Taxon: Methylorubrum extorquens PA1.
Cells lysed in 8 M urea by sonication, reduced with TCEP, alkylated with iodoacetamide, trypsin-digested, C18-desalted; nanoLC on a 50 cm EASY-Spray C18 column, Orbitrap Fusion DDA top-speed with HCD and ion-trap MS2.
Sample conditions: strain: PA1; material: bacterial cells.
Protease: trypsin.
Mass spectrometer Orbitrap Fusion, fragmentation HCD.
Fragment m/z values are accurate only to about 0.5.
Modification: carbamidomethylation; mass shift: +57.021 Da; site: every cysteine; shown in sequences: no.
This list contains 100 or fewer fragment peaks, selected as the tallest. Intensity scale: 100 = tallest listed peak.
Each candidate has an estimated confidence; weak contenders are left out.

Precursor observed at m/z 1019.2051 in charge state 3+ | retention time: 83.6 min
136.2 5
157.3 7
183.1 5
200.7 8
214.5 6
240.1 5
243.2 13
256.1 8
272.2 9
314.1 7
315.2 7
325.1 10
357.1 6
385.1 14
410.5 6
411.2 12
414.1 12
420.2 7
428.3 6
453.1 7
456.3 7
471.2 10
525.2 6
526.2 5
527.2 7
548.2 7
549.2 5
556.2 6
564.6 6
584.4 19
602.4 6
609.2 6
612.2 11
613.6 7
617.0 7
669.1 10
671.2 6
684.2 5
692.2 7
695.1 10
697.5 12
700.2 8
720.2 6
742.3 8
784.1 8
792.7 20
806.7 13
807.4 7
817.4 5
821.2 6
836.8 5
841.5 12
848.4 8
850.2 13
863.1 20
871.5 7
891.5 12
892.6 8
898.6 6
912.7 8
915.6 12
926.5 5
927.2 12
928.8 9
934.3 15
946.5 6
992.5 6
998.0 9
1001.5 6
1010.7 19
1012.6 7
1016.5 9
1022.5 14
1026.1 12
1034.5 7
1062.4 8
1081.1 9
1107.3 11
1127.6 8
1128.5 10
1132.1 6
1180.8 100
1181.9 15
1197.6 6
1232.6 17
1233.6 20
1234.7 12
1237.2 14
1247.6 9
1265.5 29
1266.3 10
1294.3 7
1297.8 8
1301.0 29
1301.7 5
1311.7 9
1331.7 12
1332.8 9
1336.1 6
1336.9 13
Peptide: AALEAAGLPVLHTETHIVPLMVGDAELCK - 99%
PTMs: only the fixed ones | Monoisotopic mass: 3054.5882 Da | Error: +1.7 ppm | Share of listed intensity explained: 26%
Assigned peaks: 256.1 -> b3 | 385.1 -> b4 | 420.2 -> y3 | 456.3 -> b5 | 527.2 -> b6 | 584.4 -> b7 | 602.4 -> y5-H2O | 697.5 -> b8 | 806.7 -> b16²⁺ | 863.1 -> b17²⁺ | 891.5 -> y8 | 892.6 -> y8 M+1 | 912.7 -> b18²⁺ | 934.3 -> y26³⁺ | 1022.5 -> y9 | 1232.6 -> y11 | 1265.5 -> y23²⁺ | 1301.0 -> y24²⁺ | 1331.7 -> y12 | 1332.8 -> y12 M+1 | 1336.1 -> y25²⁺